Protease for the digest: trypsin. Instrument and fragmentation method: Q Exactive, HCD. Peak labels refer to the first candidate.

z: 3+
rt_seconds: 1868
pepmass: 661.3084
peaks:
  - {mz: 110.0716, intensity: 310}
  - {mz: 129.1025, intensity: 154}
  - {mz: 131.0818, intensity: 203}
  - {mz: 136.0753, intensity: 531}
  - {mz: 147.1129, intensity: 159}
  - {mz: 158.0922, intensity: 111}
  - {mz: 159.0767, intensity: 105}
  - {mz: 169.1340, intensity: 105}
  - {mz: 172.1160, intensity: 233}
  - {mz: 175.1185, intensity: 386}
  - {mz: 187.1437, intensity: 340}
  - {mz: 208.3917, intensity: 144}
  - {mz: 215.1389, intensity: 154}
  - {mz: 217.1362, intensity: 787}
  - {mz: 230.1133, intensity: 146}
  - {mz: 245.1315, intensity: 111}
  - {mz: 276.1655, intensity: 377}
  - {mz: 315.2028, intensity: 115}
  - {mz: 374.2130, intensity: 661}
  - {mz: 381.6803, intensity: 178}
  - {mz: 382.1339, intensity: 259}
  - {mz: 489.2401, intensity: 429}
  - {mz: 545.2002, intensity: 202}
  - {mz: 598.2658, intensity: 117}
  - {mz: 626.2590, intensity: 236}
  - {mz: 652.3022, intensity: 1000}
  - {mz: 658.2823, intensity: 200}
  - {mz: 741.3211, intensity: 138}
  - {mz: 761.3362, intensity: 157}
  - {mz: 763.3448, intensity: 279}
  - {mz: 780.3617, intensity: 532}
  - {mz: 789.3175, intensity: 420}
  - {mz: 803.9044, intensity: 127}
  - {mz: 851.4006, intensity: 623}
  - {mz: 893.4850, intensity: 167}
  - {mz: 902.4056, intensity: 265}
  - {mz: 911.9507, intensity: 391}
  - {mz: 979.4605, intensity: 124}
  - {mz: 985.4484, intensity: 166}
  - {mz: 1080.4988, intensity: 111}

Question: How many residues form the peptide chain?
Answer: A total of 16 residues.

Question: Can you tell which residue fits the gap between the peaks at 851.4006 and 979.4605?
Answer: The gap is 128.0599, which matches glutamine (Q), residue mass 128.0586.

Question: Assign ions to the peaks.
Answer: 110.07: imm. H, 136.08: imm. Y, 158.09: y1-NH3, 175.12: y1, 187.14: internal IT-CO, 215.14: internal IT, 217.14: a2, 230.11: internal TQ, 245.13: b2, 374.21: y3, 381.68: y6-H2O^2, 382.13: internal DEH, 489.24: y4, 545.20: internal DEHY, 598.27: a5, 626.26: b5, 652.30: y5, 780.36: y6, 789.32: b6, 851.40: y7, 902.41: b7, 979.46: y8, 985.45: b8-H2O, 1080.50: y9

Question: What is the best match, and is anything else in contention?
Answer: MLDEHYITQAQYDQAR 99%

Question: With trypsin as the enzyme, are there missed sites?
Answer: None were missed.

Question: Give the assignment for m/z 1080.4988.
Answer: m/z 1080.4988 = y9; the last 9 residues (TQAQYDQAR), charge 1+.

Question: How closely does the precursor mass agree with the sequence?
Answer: Theoretical m/z 661.3073; mass error +1.7 ppm.